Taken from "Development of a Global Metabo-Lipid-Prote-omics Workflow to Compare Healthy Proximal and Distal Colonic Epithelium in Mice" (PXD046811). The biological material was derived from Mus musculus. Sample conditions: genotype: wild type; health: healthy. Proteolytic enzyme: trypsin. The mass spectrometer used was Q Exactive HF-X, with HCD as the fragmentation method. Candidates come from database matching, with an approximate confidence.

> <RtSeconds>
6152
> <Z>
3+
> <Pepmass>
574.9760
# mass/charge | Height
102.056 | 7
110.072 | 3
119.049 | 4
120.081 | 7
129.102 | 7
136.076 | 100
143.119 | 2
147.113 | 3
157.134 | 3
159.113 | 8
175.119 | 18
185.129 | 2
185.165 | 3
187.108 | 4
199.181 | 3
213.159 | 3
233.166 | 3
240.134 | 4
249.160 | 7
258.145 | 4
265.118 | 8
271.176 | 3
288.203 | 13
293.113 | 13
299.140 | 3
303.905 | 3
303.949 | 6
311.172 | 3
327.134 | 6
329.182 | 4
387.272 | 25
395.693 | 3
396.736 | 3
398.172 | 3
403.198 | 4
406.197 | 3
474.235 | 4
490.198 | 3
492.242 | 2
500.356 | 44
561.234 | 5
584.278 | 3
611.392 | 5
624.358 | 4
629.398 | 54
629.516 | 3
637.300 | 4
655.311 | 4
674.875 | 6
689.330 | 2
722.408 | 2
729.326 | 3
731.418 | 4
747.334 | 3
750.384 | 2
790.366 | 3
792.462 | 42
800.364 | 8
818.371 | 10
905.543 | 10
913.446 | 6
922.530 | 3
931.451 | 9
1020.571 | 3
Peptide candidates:
1. EKYYYALYELVIR	high, 99%
Elemental formula: C84H123N17O22; Cleavages seen: 10 of 12; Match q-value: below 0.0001; Observed mass: 1721.906 Da; Residues the ladder does not order: E1-K2
Explained peaks: {"y1": 175.119, "y2": 288.203, "y3": 387.272, "y4": 500.356, "y5": 629.398, "y6": 792.462, "y6^2": 396.736, "y7": 905.543, "b2": 258.145, "b4": 584.278, "b5": 747.334, "b6": 818.371, "b7": 931.451, "y2-NH3": 271.176, "y5-H2O": 611.392, "b2-H2O": 240.134, "b3-H2O": 403.198, "b5-H2O": 729.326, "b6-H2O": 800.364, "b7-H2O": 913.446, "a1": 102.056, "AL-CO internal": 157.134, "AL internal": 185.129, "LV-CO internal": 185.165, "LV internal": 213.159, "YE-CO internal": 265.118, "YE internal": 293.113, "YY-CO internal": 299.140, "YY internal": 327.134, "YYA internal": 398.172, "LYE internal": 406.197, "YYY internal": 490.198, "YYYA internal": 561.234, "imm(Y)": 136.076}